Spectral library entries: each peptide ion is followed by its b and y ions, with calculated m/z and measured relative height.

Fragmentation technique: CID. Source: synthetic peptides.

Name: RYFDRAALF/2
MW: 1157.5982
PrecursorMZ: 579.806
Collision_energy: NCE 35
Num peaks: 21
166.09 5 y1
279.17 13 y2
289.18 1 y5^2+
320.17 3 b2
350.21 1 y3
369.69 43 b5^2+
405.21 7 b6^2+
420.22 5 y7^2+
421.24 2 y4
440.72 53 b7^2+
467.24 19 b3
497.27 100 b8^2+
501.76 13 y8^2+
577.35 1 y5
582.27 9 b4
692.37 14 y6
738.37 4 b5
839.44 18 y7
880.44 2 b7
993.53 9 b8
1002.50 38 y8

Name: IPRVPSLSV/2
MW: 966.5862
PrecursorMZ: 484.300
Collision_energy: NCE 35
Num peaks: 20
205.12 45 y2
211.14 2 b2
282.19 1 b5^2+
318.20 2 y3
325.70 6 b6^2+
367.25 5 b3
379.23 1 y7^2+
382.24 15 b7^2+
405.23 1 y4
425.76 100 b8^2+
427.76 45 y8^2+
466.31 58 b4
502.29 27 y5
563.37 1 b5
601.36 2 y6
650.40 12 b6
757.46 6 y7
763.48 89 b7
850.51 18 b8
854.51 10 y8

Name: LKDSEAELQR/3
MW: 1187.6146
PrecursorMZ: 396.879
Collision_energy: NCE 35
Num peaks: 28
152.09 1 y2^2+
175.12 14 y1
179.11 1 b3^2+
208.63 15 y3^2+
222.63 1 b4^2+
242.19 10 b2
273.16 13 y4^2+
287.15 15 b5^2+
303.18 56 y2
308.67 44 y5^2+
322.67 49 b6^2+
357.21 2 b3
373.20 18 y6^2+
387.19 47 b7^2+
416.26 100 y3
443.73 13 b8^2+
444.25 10 b4
474.23 7 y8^2+
507.76 7 b9^2+
538.27 14 y9^2+
545.30 44 y4
573.29 22 b5
616.34 11 y5
644.33 19 b6
745.38 1 y6
773.37 17 b7
886.45 1 b8
947.44 1 y8

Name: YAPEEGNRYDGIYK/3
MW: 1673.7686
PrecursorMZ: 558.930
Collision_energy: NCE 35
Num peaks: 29
212.13 1 y3^2+
235.11 7 b2
240.64 1 y4^2+
298.16 1 y5^2+
310.18 1 y2
332.16 1 b3
379.69 1 y6^2+
423.26 1 y3
459.21 1 b8^2+
461.20 1 b4
480.28 1 y4
514.76 1 y8^2+
540.74 1 b9^2+
543.27 1 y9^2+
590.25 1 b5
595.31 1 y5
598.25 1 b10^2+
607.79 1 y10^2+
626.77 1 b11^2+
672.31 1 y11^2+
683.31 1 b12^2+
720.84 100 y12^2+
756.36 2 y13^2+
758.37 1 y6
761.31 1 b7
764.84 1 b13^2+
917.41 1 b8
1085.54 1 y9
1365.61 1 b12

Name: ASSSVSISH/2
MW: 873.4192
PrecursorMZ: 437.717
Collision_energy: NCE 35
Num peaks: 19
156.08 23 y1
159.08 27 b2
243.11 37 y2
246.11 2 b3
271.65 1 y5^2+
315.17 18 y6^2+
333.14 9 b4
356.19 21 y3
358.68 34 y7^2+
402.20 12 y8^2+
432.21 20 b5
443.22 51 y4
519.24 11 b6
542.29 47 y5
629.33 32 y6
632.33 5 b7
716.36 100 y7
719.36 3 b8
803.39 3 y8

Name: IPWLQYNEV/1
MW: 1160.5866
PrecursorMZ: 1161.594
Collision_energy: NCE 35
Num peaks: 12
361.17 1 y3
397.22 25 b3
510.31 10 b4
524.24 4 y4
638.37 42 b5
652.29 20 y5
765.38 15 y6
801.43 44 b6
915.47 51 b7
951.46 14 y7
1044.51 100 b8
1048.51 34 y8

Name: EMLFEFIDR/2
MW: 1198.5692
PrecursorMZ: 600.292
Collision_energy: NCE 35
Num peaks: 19
175.12 3 y1
261.09 15 b2
290.15 32 y2
340.17 1 y5^2+
374.17 9 b3
403.23 43 y3
413.71 6 y6^2+
470.25 18 y7^2+
521.24 6 b4
535.77 2 y8^2+
550.30 100 y4
650.29 6 b5
679.34 99 y5
797.35 4 b6
826.41 60 y6
910.44 4 b7
939.49 27 y7
1025.46 2 b8
1070.53 1 y8

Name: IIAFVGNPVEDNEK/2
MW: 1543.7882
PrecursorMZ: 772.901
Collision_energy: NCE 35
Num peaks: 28
227.18 4 b2
276.16 1 y2
298.21 5 b3
390.20 3 y3
445.28 9 b4
501.23 1 y9^2+
505.23 7 y4
544.35 21 b5
550.76 4 y10^2+
601.37 6 b6
624.30 12 y11^2+
634.27 15 y5
659.82 47 y12^2+
715.41 11 b7
716.36 9 y13^2+
733.34 5 y6
812.47 4 b8
830.39 42 y7
911.53 8 b9
944.43 19 y8
1001.45 100 y9
1040.58 7 b10
1100.52 31 y10
1155.60 4 b11
1247.59 12 y11
1269.65 1 b12
1318.63 22 y12
1398.69 6 b13

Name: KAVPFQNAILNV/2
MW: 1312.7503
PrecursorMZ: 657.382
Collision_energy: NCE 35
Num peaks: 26
200.14 1 b2
232.13 18 y2
299.21 50 b3
336.20 1 b6^2+
345.21 22 y3
393.22 1 b7^2+
396.26 1 b4
428.74 3 b8^2+
458.30 5 y4
485.28 10 b9^2+
529.33 3 y5
541.82 19 b10^2+
543.33 8 b5
598.84 69 b11^2+
643.38 12 y6
671.39 19 b6
771.44 5 y7
785.43 8 b7
856.47 15 b8
918.50 2 y8
969.55 75 b9
1015.56 100 y9
1082.64 77 b10
1114.63 2 y10
1185.66 1 y11
1196.68 2 b11

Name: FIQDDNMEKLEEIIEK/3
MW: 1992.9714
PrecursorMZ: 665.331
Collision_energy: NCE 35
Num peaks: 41
251.67 1 y4^2+
261.16 5 b2
276.16 1 y2
316.19 1 y5^2+
389.22 2 b3
389.24 2 y3
437.25 1 y7^2+
501.30 1 y8^2+
502.32 1 y4
504.25 1 b4
561.25 1 b9^2+
565.82 1 y9^2+
617.79 1 b10^2+
619.27 1 b5
631.34 2 y10^2+
631.37 2 y5
682.31 1 b11^2+
688.36 2 y11^2+
733.32 1 b6
745.87 2 y12^2+
746.83 3 b12^2+
760.41 2 y6
803.38 22 b13^2+
803.39 22 y13^2+
864.36 1 b7
867.42 100 y14^2+
873.49 1 y7
923.96 5 y15^2+
924.44 5 b15^2+
993.40 1 b8
1001.59 1 y8
1121.49 1 b9
1130.63 1 y9
1234.58 1 b10
1261.67 1 y10
1375.71 1 y11
1490.74 1 y12
1492.66 1 b12
1605.75 1 b13
1605.77 1 y13
1733.83 1 y14

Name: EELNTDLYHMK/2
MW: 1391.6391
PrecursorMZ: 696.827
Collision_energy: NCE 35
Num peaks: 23
259.09 18 b2
278.15 20 y2
346.18 3 y5^2+
372.18 9 b3
415.21 65 y3
454.22 10 y7^2+
486.22 8 b4
511.24 21 y8^2+
567.78 86 y9^2+
578.28 67 y4
587.27 12 b5
623.77 14 b10^2+
632.31 30 y10^2+
691.36 23 y5
702.29 1 b6
806.39 83 y6
815.38 9 b7
907.43 82 y7
978.44 15 b8
1021.48 100 y8
1115.50 28 b9
1134.56 40 y9
1246.54 18 b10

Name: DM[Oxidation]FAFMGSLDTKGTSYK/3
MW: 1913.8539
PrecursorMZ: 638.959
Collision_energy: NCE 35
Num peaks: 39
199.11 1 y3^2+
263.07 8 b2
278.14 1 y5^2+
310.18 1 y2
342.19 1 y6^2+
392.71 2 y7^2+
397.21 1 y3
410.14 7 b3
450.23 1 y8^2+
481.18 5 b4
498.26 1 y4
506.77 1 y9^2+
550.29 2 y10^2+
555.28 2 y5
578.80 8 y11^2+
628.24 3 b5
644.32 1 y12^2+
680.80 1 b12^2+
683.37 1 y6
709.31 1 b13^2+
717.85 34 y13^2+
753.37 36 y14^2+
759.28 2 b6
784.42 1 y7
803.35 1 b15^2+
816.31 1 b7
826.90 100 y15^2+
884.88 1 b16^2+
899.45 1 y8
900.42 1 y16^2+
903.34 1 b8
1012.53 1 y9
1016.42 1 b9
1099.56 1 y10
1131.45 1 b10
1156.58 1 y11
1232.50 1 b11
1287.62 1 y12
1360.59 1 b12

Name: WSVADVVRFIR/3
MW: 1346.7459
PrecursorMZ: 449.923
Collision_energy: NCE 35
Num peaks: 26
175.12 1 y1
218.14 1 y3^2+
274.12 10 b2
288.20 1 y2
296.19 7 y4^2+
345.72 7 y5^2+
373.19 2 b3
395.26 30 y6^2+
435.27 53 y3
444.22 100 b4
452.77 6 y7^2+
457.25 1 b8^2+
488.29 73 y8^2+
530.78 1 b9^2+
537.82 86 y9^2+
559.25 8 b5
581.34 53 y10^2+
587.32 2 b10^2+
591.37 1 y4
658.32 1 b6
757.39 1 b7
789.51 1 y6
904.54 1 y7
913.49 1 b8
1060.56 1 b9
1074.64 1 y9